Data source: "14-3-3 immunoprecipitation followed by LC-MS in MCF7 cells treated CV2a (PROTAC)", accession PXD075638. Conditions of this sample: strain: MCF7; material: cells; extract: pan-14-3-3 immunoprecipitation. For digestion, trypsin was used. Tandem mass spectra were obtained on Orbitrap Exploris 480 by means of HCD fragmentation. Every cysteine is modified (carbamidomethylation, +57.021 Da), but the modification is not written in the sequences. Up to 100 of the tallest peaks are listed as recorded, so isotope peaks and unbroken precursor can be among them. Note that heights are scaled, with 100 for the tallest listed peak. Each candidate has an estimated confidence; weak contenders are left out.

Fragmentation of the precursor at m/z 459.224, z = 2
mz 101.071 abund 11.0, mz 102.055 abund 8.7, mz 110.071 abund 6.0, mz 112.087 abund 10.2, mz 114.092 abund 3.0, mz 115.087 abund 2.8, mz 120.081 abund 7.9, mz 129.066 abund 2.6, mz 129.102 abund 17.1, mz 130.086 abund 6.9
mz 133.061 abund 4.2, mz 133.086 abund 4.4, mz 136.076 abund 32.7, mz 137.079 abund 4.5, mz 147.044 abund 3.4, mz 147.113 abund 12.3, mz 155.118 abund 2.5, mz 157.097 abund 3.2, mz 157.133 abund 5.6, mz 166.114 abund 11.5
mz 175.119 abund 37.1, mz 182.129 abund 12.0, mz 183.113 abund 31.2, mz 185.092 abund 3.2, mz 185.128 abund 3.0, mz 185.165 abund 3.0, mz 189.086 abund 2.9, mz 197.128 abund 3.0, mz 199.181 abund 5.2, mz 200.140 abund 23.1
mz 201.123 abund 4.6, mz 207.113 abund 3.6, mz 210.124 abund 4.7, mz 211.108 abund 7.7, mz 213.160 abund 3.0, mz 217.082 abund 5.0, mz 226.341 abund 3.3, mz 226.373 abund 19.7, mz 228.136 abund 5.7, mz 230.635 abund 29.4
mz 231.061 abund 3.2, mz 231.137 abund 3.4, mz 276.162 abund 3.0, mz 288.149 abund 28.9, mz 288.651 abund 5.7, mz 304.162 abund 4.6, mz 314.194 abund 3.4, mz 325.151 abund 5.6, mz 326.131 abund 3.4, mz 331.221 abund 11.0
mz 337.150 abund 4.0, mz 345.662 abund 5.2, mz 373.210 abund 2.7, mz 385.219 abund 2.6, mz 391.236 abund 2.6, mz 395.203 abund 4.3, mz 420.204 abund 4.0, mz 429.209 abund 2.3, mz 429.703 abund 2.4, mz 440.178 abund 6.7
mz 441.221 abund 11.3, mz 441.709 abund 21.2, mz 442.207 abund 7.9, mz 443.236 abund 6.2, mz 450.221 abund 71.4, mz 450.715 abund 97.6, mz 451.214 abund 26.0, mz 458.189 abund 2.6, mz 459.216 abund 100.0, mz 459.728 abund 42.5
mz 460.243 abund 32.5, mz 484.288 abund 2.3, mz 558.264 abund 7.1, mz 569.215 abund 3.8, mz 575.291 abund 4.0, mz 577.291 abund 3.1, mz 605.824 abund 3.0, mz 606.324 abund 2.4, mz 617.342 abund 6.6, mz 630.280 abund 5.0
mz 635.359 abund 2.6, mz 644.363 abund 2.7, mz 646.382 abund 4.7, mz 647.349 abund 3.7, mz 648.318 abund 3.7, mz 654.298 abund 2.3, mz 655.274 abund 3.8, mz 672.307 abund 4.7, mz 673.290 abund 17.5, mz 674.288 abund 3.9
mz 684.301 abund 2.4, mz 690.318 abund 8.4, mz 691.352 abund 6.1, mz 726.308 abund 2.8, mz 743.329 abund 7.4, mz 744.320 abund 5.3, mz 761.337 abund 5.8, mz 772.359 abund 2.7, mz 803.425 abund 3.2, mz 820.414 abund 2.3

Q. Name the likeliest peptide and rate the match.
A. QVDDERR
Chance of being right: 0.98

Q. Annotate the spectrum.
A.
| m/z | ion |
|---|---|
| 450.715 | p-NH3++ |
| 450.221 | p-H2O++ |
| 175.119 | y(1) |
| 288.149 | y(4)++ |
| 451.214 | p-NH3++ isotope |
| 200.140 | a(2) |
| 673.290 | y(5)-NH3 |
| 331.221 | y(2) |
| 101.071 | a(1) |
| 112.087 | imm. R-NH3 |
| 102.055 | imm. E |
| 690.318 | y(5) |
| 211.108 | b(2)-NH3 |
| 743.329 | b(6) |
| 558.264 | y(4)-NH3 |
| 440.178 | b(4)-H2O |
| 443.236 | y(3)-NH3 |
| 288.651 | y(4)++ isotope |
| 228.136 | b(2) |
| 325.151 | b(3)-H2O |
| 345.662 | y(5)++ |
| 210.124 | b(2)-H2O |
| 672.307 | y(5)-H2O |
| 337.150 | y(5)-NH3++ |
| 575.291 | y(4) |
| 674.288 | y(5)-NH3 isotope |
| 569.215 | b(5)-H2O |
| 314.194 | y(2)-NH3 |
| 326.131 | b(3)-NH3 |
| 231.061 | int. DD |
| 726.308 | b(6)-NH3 |
| 772.359 | y(6)-NH3 |

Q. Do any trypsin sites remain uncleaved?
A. 1 skipped, after R6.

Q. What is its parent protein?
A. Myosin-9 (MYH9, P35579), residues 1850 to 1856.